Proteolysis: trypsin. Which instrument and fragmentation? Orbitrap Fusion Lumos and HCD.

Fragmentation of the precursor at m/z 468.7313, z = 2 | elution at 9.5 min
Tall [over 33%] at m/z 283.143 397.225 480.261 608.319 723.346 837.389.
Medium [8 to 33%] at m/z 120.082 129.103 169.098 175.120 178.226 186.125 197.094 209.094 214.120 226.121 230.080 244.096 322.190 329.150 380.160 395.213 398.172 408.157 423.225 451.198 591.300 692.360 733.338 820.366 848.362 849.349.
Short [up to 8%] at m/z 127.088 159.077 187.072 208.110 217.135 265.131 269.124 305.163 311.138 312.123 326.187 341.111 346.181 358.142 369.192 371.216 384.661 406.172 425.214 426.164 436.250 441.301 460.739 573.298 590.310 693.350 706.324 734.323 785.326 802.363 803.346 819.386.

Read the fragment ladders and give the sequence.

Converting the precursor at m/z 468.7313 (2+) to neutral mass gives 935.448 Da.

y series | from C-terminus | start H2O + H+ (19.018):
y1 175.120: +156.102 = R
y2 322.190: +147.070 = F
y4 480.261: +158.071 = maybe A + S, or G + T; order not shown
y5 608.319: +128.058 = Q
y6 723.346: +115.027 = D
y7 837.389: +114.043 = N
What is left from the last y ion to MH+: 99.07 = V

b-ion series, N-terminus onward, starting at 1.007 (a proton):
b2 214.120: +213.113 = maybe G + R, or N + V; order not shown
b3 329.150: +115.030 = D

Putting the steps together: VNDQ{158.071}FR. This is not a full sequence.

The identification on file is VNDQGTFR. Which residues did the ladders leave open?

The gap of 158.071 is GT, calculated 158.069.
Peptide mass: 935.446 Da (calculated).

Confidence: confident, 99%
Peak annotations: 723.346 (y6), 837.389 (y7), 608.319 (y5), 480.261 (y4), 820.366 (y7-NH3), 214.120 (b2), 175.120 (y1), 197.094 (b2-NH3), 329.150 (b3), 322.190 (y2), 120.082 (Imm-F), 244.096 (DQ internal), 186.125 (a2), 230.080 (ND internal), 590.310 (y5-H2O), 305.163 (y2-NH3), 706.324 (y6-NH3), 312.123 (b3-NH3), 819.386 (y7-H2O), 159.077 (GT internal), 311.138 (b3-H2O)